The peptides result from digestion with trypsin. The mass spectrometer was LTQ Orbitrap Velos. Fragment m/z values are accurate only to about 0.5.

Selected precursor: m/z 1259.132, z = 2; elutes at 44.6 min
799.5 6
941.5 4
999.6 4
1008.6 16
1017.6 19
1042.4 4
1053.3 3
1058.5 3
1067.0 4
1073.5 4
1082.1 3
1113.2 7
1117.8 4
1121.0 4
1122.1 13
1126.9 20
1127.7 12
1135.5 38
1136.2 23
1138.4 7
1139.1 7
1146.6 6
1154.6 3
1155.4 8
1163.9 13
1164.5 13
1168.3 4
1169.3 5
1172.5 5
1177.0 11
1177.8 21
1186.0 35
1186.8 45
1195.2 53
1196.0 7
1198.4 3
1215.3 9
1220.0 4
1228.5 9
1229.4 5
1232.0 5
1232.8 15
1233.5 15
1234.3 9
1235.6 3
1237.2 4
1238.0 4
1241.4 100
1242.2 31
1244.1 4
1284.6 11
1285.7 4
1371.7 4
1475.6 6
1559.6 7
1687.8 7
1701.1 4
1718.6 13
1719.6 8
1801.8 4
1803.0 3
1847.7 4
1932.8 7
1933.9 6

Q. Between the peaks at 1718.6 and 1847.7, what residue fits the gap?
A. The distance between the peaks is 129.1, which fits the residue mass of glutamate (E), 129.0.

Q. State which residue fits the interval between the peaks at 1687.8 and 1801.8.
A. Gap: 114.0 | Match: asparagine (N) | Residue mass: 114.0

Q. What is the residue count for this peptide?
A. 22 residues in total.

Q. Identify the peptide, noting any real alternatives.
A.
* KLLEGEESRLESGMQNMSIHTK | 99%

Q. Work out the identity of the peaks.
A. 1146.6 = y10; 1233.5 = y11; 1475.6 = y13; 1718.6 = y15; 1847.7 = y16; 1017.6 = y18 2+; 1195.2 = y21 2+; 799.5 = b7; 1042.4 = b9; 1155.4 = b10; 1284.6 = b11; 1371.7 = b12; 1559.6 = b14; 1687.8 = b15; 1801.8 = b16; 1932.8 = b17; 1135.5 = b20 2+; 1215.3 = y11-H2O; 1008.6 = y18-H2O 2+; 1186.0 = b21 2+ or y21-H2O 2+; 1234.3 = y11 13C; 1285.7 = b11 13C; 1719.6 = y15 13C; 1933.9 = b17 13C